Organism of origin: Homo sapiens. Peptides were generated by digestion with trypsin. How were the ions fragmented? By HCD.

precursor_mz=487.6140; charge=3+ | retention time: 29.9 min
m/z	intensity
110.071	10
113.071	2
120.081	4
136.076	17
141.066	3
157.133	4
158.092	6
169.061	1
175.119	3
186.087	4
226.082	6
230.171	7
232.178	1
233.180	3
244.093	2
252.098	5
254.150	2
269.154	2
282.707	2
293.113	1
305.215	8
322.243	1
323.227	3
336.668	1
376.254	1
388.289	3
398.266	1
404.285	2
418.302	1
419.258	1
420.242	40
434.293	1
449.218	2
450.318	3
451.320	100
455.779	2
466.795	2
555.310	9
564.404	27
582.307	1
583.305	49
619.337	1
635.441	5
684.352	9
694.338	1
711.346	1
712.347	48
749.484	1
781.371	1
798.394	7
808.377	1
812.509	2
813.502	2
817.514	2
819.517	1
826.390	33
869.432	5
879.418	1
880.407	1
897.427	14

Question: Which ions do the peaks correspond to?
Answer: y1 +K[TMTpro] = 451.320, y2 +I = 564.404, y2++ = 282.707, y3 +A = 635.441, y4 +N = 749.484, b1 +[TMTpro]-D = 420.242, b2 +Y = 583.305, b3 +E = 712.347, b4 +N = 826.390, b5 +A = 897.427, y1-NH3 = 434.293, b3-H2O = 694.338, b4-H2O = 808.377, b5-H2O = 879.418, b5-NH3 = 880.407, a2 = 555.310, a3 = 684.352, a4 = 798.394, a5 = 869.432, NA-CO internal = 158.092, NA internal = 186.087, EN-H2O internal = 226.082, EN internal = 244.093, YE internal = 293.113, Y immonium = 136.076, cleaved tag = 305.215

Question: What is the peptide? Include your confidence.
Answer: [TMTpro]-DYENAIK[TMTpro] (0.99)

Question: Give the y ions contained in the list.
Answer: y1, y2, y3 and y4.

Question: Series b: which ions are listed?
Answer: b1, b2, b3, b4 and b5.